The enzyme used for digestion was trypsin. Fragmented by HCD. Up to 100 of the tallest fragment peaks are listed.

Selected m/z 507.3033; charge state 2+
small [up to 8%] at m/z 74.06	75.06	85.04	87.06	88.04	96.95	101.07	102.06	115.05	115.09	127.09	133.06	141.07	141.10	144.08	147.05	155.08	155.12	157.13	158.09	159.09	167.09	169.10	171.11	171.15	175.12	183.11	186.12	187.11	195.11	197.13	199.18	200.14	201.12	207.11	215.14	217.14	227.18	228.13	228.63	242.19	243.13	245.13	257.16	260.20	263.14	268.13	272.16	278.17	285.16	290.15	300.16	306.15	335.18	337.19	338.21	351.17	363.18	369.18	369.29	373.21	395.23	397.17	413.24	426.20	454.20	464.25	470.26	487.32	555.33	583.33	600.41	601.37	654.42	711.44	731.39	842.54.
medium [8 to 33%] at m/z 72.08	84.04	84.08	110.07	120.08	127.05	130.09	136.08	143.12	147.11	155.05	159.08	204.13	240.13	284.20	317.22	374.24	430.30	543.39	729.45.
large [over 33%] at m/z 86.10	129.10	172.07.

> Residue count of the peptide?
The peptide is 10 residues long.

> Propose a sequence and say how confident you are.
{"EIGLGNLGLK": "99%"}

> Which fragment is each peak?
Imm-E-H2O 84.04
Imm-K-NH3 84.08
Imm-L/I 86.10
Imm-N 87.06
a1 102.06
y1-H2O 129.10
y1-NH3 130.09
y1 147.11
a2 215.14
int(GLG) 228.13
y2-H2O 242.19
b2 243.13
y2 260.20
a3 272.16
int(IGL) 284.20
int(LGN) 285.16
b3 300.16
y3 317.22
b4-H2O 395.23
b4 413.24
y4 430.30
b5 470.26
y6 601.37

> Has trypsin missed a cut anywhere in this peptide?
Missed sites: 0.

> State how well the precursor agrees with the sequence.
The calculated m/z comes out at 507.3031, for an error of +0.3 ppm.